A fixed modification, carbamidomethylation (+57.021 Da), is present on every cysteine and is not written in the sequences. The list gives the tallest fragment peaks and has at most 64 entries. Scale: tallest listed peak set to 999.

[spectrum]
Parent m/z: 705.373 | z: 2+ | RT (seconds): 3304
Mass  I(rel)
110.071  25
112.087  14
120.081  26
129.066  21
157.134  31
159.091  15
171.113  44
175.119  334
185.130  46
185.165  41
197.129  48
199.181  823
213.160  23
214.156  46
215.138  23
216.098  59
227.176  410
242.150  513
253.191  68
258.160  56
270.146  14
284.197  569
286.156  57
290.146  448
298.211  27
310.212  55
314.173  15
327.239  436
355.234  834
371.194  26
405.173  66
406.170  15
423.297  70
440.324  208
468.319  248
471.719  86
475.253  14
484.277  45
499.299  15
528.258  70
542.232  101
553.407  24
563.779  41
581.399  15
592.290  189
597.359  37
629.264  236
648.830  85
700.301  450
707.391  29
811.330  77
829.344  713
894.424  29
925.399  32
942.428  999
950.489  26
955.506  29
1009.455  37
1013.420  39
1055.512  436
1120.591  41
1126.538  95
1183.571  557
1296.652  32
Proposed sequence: LLGAIIEASHDDR, very strong
Protein: Proline--tRNA ligase (proS, A1B1L0)
Location: 324-336
Taxon: Paracoccus denitrificans
Precursor neutral mass: 1408.731 Da
Residues the ladder does not order: none
Annotated peaks:
| m/z | ion |
|---|---|
| 942.428 | y8 |
| 355.234 | b4 |
| 199.181 | a2 |
| 829.344 | y7 |
| 284.197 | b3 |
| 1183.571 | y11 |
| 242.150 | internal LGA |
| 700.301 | y6 |
| 290.146 | y2 |
| 327.239 | a4 |
| 1055.512 | y9 |
| 227.176 | b2 |
| 175.119 | y1 |
| 468.319 | b5 |
| 629.264 | y5 |
| 440.324 | a5 |
| 592.290 | y11++ |
| 542.232 | y4 |
| 471.719 | y8++ |
| 648.830 | y12++ |
| 811.330 | y7-H2O |
| 528.258 | y9++ |
| 405.173 | y3 |
| 185.130 | internal AI |
| 171.113 | internal LG |
| 563.779 | y10++ |
| 1120.591 | b11 |
| 1296.652 | y12 |
| 925.399 | y8-NH3 |
| 157.134 | internal AI-CO |
| 298.211 | internal AII |
| 110.071 | immonium H |
| 553.407 | a6 |
| 129.066 | internal GA |
| 314.173 | internal IEA |
| 581.399 | b6 |
| 406.170 | y7-H2O++ |
| 112.087 | immonium R-NH3 |

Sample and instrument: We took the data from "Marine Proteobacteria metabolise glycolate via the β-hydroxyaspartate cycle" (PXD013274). The sample was taken from Paracoccus denitrificans PD1222. Mid-exponential cells in minimal medium with succinate or glycolate; SDS lysis with heat and sonication, TCEP reduction, iodoacetamide alkylation, SP3 cleanup, trypsin digestion, C18 desalting; LC-MS/MS on Q Exactive. Recorded for this sample: strain: PD1222; material: cells; time: mid-exponential phase; extract: SDS lysate, tryptic peptides (SP3). Digestion was done with trypsin. Acquisition instrument: Q Exactive.